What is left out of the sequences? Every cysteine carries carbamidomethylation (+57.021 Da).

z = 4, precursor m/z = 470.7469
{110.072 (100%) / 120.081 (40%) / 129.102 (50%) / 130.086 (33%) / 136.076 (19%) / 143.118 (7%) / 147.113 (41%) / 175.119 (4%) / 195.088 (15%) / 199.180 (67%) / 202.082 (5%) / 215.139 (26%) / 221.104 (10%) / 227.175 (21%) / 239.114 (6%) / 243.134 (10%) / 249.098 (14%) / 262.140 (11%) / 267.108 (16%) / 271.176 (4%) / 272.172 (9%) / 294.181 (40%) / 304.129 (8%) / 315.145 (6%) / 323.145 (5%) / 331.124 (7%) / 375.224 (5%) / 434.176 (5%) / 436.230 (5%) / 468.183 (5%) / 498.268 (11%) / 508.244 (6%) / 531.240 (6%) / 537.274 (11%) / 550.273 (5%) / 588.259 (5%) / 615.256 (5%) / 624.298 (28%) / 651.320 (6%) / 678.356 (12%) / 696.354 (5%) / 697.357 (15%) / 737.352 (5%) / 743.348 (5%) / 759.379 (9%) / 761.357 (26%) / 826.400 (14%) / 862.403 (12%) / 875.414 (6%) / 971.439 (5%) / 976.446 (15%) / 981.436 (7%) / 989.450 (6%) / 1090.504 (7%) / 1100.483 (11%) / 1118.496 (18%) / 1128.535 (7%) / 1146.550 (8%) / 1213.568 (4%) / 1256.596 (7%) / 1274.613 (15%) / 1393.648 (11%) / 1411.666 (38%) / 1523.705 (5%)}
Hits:
1) ILLEHGAGINTHSNEFK (confidence 99%)
Molecular formula: C83H130N24O26 | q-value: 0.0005 | Neutral mass: 1878.958 Da
Assigned peaks:
110.07 → Imm-H
199.18 → a2
129.10 → y1-H2O
147.11 → y1
294.18 → y2
120.08 → Imm-F
1411.67 → y13
130.09 → y1-NH3
624.30 → y5
761.36 → y6
215.14 → int LE-CO
227.18 → b2
267.11 → int EH
976.45 → y8
195.09 → int HG
1274.61 → y12
249.10 → int EH-H2O
862.40 → y7
1393.65 → y13-H2O
221.10 → int TH-H2O
243.13 → int LE
1146.55 → y10
1128.54 → y10-H2O
1256.60 → y12-H2O
331.12 → int SNE
239.11 → int TH
468.18 → int HSNE
743.35 → y6-H2O
323.15 → int HGAG
202.08 → int SN

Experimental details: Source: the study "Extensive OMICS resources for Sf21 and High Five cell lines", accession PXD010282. Species listed for the study: Spodoptera frugiperda and Trichoplusia ni. Sample conditions: strain: Sf21; material: cells; extract: tryptic peptides, high pH reversed-phase prefractionated; method: MaxQuant Andromeda peak list, HCD FTMS. For digestion, trypsin was used. Where isotope peaks gave a fragment's charge, it was converted to its singly charged m/z.